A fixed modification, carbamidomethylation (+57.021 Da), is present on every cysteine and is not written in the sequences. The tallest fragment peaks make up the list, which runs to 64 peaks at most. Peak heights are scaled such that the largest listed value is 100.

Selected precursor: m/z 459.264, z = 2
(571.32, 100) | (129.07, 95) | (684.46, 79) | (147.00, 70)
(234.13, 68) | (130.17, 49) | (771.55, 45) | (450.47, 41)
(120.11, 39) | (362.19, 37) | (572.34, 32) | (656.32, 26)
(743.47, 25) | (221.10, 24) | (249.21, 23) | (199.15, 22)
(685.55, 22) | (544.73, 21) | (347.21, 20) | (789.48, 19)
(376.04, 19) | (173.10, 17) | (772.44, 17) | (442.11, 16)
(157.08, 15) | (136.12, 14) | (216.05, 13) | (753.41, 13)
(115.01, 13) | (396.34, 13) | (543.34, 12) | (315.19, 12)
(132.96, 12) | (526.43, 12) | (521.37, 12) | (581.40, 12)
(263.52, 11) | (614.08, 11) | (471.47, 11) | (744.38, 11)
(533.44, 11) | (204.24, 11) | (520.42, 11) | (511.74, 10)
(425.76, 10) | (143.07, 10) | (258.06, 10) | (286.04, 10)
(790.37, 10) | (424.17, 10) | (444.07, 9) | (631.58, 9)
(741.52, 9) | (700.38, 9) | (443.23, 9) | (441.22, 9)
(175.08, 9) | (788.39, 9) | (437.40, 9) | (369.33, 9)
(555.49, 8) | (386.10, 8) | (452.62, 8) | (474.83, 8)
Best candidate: RVWELSK
Match probability: 0.60
Measured neutral mass: 916.513 Da
Peaks accounted for: 129.07 [a1], 147.00 [y1], 234.13 [y2], 347.21 [y3], 424.17 [b3-H2O], 442.11 [b3], 450.47 [precursor-H2O++], 571.32 [b4], 572.34 [b4 isotope], 684.46 [b5], 685.55 [b5 isotope], 753.41 [b6-H2O], 771.55 [b6], 772.44 [b6 isotope]

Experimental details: Biological source: Homo sapiens. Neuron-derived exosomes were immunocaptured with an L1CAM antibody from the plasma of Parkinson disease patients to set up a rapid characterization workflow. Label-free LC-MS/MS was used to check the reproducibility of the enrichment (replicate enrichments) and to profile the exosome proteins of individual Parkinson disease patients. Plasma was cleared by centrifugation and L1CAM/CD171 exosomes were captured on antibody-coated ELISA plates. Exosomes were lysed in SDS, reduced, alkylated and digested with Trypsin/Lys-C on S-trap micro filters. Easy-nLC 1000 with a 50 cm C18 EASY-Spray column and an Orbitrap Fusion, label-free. The sample: material: neuron-derived exosomes from blood plasma; clinical group: Parkinson disease; extract: L1CAM immunocapture, S-trap tryptic digest. The protease here was trypsin. Setup: Orbitrap Fusion, HCD. MS2 resolution: low (0.5 m/z tolerance).